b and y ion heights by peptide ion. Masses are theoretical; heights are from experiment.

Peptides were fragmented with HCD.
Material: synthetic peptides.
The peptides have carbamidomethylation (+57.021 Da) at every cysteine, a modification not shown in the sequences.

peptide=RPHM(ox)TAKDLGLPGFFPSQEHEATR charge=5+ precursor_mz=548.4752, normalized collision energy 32
- 527.75/999 [y9 2+]
- 254.16/395 [b2]
- 501.57/326 [y13 3+]
- 601.28/306 [y10 2+]
- 1054.49/220 [y9]
- 618.83/201 [b11 2+]
- 479.22/183 [y8 2+]
- 562.29/147 [b10 2+]
- 562.29/147 [b15 3+]
- 352.17/136 [y9 3+]
- 613.31/131 [y5]
- 957.44/115 [y8]
- 695.87/111 [b13 2+]
- 703.33/102 [y12 2+]
- 476.25/100 [y4]
- 742.35/95 [y6]
- 751.85/93 [y13 2+]
- 710.34/87 [b6]
- 769.40/76 [b14 2+]
- 477.23/67 [b8 2+]
- 870.41/67 [y7]
- 639.30/65 [b5]
- 347.20/63 [y3]
- 175.12/55 [y1]
- 307.16/54 [y5 2+]
- 538.26/47 [b4]
- 391.22/44 [b3]
- 533.78/40 [b9 2+]
- 435.71/38 [y7 2+]
- 674.82/36 [y11 2+]
- 539.27/33 [y14 3+]
- 401.19/32 [y10 3+]
- 276.17/25 [y2]
- 838.44/24 [b7]
- 666.34/22 [b18 3+]
- 1201.56/20 [y10]
- 445.24/20 [b12 3+]
- 953.46/19 [b8]
- 419.72/18 [b7 2+]
- 375.19/14 [b10 3+]
- 450.21/14 [y11 3+]
- 371.68/14 [y6 2+]
- 320.16/12 [b5 2+]

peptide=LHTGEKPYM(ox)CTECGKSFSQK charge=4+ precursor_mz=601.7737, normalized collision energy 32
- 251.15/999 [b2]
- 718.65/557 [y18 3+]
- 596.30/252 [y5]
- 869.87/214 [y14 2+]
- 147.11/202 [y1]
- 684.97/130 [y17 3+]
- 352.20/127 [b3]
- 586.27/127 [y10 2+]
- 471.23/107 [y8 2+]
- 941.45/105 [y8]
- 781.42/85 [y7]
- 580.25/80 [y14 3+]
- 739.81/62 [y12 2+]
- 666.29/61 [y11 2+]
- 509.27/59 [y4]
- 622.94/58 [y15 3+]
- 1070.49/54 [y9]
- 362.20/49 [y3]
- 275.17/42 [y2]
- 821.34/39 [y13 2+]
- 538.26/36 [b5]

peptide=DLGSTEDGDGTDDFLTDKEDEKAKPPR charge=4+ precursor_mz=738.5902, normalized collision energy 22
- 908.41/999 [y25 3+]
- 860.40/508 [y23 3+]
- 229.12/472 [b2]
- 783.70/402 [y21 3+]
- 826.71/342 [y22 3+]
- 745.36/234 [y20 3+]
- 286.14/208 [b3]
- 889.41/202 [y24 3+]
- 373.17/158 [b4]
- 413.25/103 [y7 2+]
- 688.01/93 [y18 3+]
- 726.35/57 [y19 3+]
- 474.22/46 [b5]
- 603.26/41 [b6]
- 861.71/39 [b24 3+]
- 707.37/37 [y12 2+]
- 718.29/35 [b7]
- 1117.53/34 [y20 2+]
- 837.45/31 [y14 2+]
- 369.22/30 [y3]
- 1031.51/25 [y18 2+]
- 599.33/24 [y10 2+]
- 763.91/23 [y13 2+]
- 894.96/22 [y15 2+]
- 558.63/22 [y14 3+]
- 1175.05/22 [y21 2+]
- 952.47/19 [y16 2+]
- 596.98/15 [y15 3+]
- 656.85/15 [y11 2+]
- 669.00/14 [y17 3+]
- 568.36/13 [y5]
- 348.73/13 [y6 2+]
- 1003.00/11 [y17 2+]
- 399.89/10 [y10 3+]
- 1089.02/9 [y19 2+]
- 635.32/9 [y16 3+]
- 497.32/6 [y4]
- 775.31/6 [b8]